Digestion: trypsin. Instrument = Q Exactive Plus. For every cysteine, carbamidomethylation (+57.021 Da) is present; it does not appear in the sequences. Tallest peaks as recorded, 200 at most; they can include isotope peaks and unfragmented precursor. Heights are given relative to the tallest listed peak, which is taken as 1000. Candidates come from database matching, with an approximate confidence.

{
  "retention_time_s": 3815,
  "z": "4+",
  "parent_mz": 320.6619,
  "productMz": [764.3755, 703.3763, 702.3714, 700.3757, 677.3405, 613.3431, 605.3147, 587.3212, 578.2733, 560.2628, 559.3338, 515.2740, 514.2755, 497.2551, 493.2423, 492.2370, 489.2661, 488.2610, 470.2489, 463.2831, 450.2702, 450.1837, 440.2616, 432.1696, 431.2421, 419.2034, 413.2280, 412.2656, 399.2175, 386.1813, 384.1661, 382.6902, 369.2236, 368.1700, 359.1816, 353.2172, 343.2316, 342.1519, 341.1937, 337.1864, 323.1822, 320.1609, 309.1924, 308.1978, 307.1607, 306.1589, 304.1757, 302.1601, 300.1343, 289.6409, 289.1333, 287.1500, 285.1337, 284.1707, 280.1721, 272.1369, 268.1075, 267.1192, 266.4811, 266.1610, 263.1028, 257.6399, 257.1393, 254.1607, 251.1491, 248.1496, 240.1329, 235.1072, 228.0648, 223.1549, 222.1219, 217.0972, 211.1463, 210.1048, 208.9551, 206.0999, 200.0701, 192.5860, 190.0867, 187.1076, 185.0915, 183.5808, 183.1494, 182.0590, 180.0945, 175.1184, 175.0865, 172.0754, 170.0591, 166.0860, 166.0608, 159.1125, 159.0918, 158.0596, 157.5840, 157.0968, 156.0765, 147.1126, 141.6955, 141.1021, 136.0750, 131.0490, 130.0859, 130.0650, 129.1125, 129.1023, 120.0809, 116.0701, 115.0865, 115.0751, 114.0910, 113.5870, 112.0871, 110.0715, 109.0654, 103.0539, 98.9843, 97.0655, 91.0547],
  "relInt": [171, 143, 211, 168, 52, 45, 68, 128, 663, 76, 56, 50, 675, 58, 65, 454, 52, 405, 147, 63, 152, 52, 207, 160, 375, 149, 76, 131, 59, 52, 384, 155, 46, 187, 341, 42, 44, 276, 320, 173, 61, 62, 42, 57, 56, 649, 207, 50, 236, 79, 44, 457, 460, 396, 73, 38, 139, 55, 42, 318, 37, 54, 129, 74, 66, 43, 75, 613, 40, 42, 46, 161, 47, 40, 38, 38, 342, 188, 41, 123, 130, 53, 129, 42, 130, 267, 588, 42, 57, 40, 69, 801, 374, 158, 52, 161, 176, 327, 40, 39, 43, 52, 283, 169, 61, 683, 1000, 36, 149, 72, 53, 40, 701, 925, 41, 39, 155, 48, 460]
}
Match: DFRPSVM(ox)FHK, secure
Calculated monoisotopic mass: 1278.6179 Da
Error: +0.4 ppm
Share of listed intensity explained: 43%
Bonds covered: 8 of 9
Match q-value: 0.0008
Neutral mass: 1278.618 Da
Order not shown by the fragments: D1-F2
Interpreted peaks: [(110.07, "immonium H"), (112.09, "immonium R-NH3"), (120.08, "immonium F"), (129.10, "y1-H2O+"), (129.11, "immonium R"), (130.09, "y1-NH3+"), (147.11, "y1+"), (210.10, "b3++"), (235.11, "a2+"), (257.64, "y4-CH4SO++"), (263.10, "b2+"), (266.16, "y2-H2O+"), (284.17, "y2+"), (289.64, "y4++"), (323.18, "int. RPS-H2O"), (341.19, "int. RPS"), (382.69, "y6++"), (413.23, "y3-H2O+"), (419.20, "b3+"), (431.24, "y3+"), (432.17, "int. M(ox)FH"), (440.26, "int. RPSV"), (488.26, "int. FRPS"), (489.27, "int. FRPS 13C"), (514.28, "y4-CH4SO+"), (515.27, "y4-CH4SO+ 13C"), (560.26, "y4-H2O+"), (578.27, "y4+"), (613.34, "y5-CH4SO+"), (677.34, "y5+"), (700.38, "y6-CH4SO+"), (764.38, "y6+")]